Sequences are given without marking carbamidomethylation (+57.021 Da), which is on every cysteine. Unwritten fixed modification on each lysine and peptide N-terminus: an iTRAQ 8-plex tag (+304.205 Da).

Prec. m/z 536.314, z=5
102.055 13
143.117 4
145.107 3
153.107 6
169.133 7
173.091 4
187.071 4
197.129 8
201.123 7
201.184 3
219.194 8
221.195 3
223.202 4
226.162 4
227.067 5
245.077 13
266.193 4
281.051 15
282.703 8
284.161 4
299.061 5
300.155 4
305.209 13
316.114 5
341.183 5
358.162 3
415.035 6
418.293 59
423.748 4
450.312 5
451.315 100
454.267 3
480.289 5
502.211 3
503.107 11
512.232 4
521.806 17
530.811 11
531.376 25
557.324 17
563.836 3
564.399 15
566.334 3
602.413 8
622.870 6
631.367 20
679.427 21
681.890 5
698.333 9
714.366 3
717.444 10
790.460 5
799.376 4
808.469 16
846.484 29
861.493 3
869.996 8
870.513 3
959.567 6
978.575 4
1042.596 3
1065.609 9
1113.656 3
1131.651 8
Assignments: 451.315 [y1] | 226.162 [y1++] | 564.399 [y2] | 282.703 [y2++] | 679.427 [y3] | 808.469 [y4] | 978.575 [y6] | 1065.609 [y7] | 631.367 [y9++] | 681.890 [y10++] | 418.293 [b1] | 531.376 [b2] | 602.413 [b3] | 717.444 [b4] | 846.484 [b5] | 959.567 [b6] | 1131.651 [b8] | 790.460 [y4-H2O] | 1042.596 [b7-H2O] | 169.133 [internal PV-CO] | 173.091 [internal TA] | 187.071 [internal AD] | 197.129 [internal PV] | 227.067 [internal DE-H2O] | 245.077 [internal DE] | 284.161 [internal PVS] | 300.155 [internal IAD] | 316.114 [internal ADE] | 341.183 [internal PVSG] | 358.162 [internal DEI] | 454.267 [internal PVSGI] | 102.055 [immonium E] | 305.209 [intact tag]
Proposed sequence: IIADEITAIATPVSGIEDLK
Confidence: 99%
PTMs: only the fixed ones; Elemental formula: C106[13C]14H205N27[15N]2O38; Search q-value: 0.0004; Species: Phaeodactylum tricornutum; Observed mass: 2676.534 Da

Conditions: Sample: Phaeodactylum tricornutum. Conditions of this sample: material: cells. The digest was prepared with trypsin. The peptides were measured on LTQ Orbitrap Velos.